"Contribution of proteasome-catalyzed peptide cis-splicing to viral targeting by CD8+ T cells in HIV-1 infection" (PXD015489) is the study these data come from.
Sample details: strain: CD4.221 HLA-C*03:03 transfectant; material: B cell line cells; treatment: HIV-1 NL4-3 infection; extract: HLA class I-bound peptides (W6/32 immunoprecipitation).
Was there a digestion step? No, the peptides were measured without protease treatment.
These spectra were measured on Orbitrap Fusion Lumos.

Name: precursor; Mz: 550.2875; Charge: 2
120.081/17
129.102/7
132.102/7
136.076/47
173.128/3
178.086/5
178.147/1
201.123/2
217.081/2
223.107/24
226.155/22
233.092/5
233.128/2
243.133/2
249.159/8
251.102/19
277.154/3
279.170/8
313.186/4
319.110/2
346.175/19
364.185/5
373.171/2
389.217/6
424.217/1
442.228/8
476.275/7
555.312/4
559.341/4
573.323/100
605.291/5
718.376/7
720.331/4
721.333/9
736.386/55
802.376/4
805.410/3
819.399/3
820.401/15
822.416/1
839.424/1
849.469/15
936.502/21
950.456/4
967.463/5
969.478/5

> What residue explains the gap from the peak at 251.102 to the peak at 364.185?
It works out to 113.083, which fits leucine or isoleucine (L/I) (residue mass 113.084).

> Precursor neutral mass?
The expression (m/z − 1.00728) × 2 evaluates to 1098.560 Da.

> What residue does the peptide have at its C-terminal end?
Leucine or isoleucine (L/I)

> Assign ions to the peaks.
[(132.10, "y1"), (476.28, "y4"), (573.32, "y5"), (736.39, "y6"), (849.47, "y7"), (936.50, "y8"), (251.10, "b2"), (364.19, "b3"), (839.42, "b7"), (243.13, "y2-H2O"), (555.31, "y5-H2O"), (718.38, "y6-H2O"), (233.09, "b2-H2O"), (346.18, "b3-H2O"), (950.46, "b8-H2O"), (223.11, "a2"), (173.13, "int(SI-CO)"), (201.12, "int(SI)"), (217.08, "int(SE)"), (226.16, "int(PK)"), (249.16, "int(IY-CO)"), (277.15, "int(IY)"), (313.19, "int(PKS)"), (389.22, "int(YPK)"), (442.23, "int(PKSE)"), (136.08, "imm(Y)")]

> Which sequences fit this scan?
YSIYPKSEL (firm)

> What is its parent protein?
AP-4 complex subunit epsilon-1 (AP4E1, Q9UPM8), residues 325 to 333.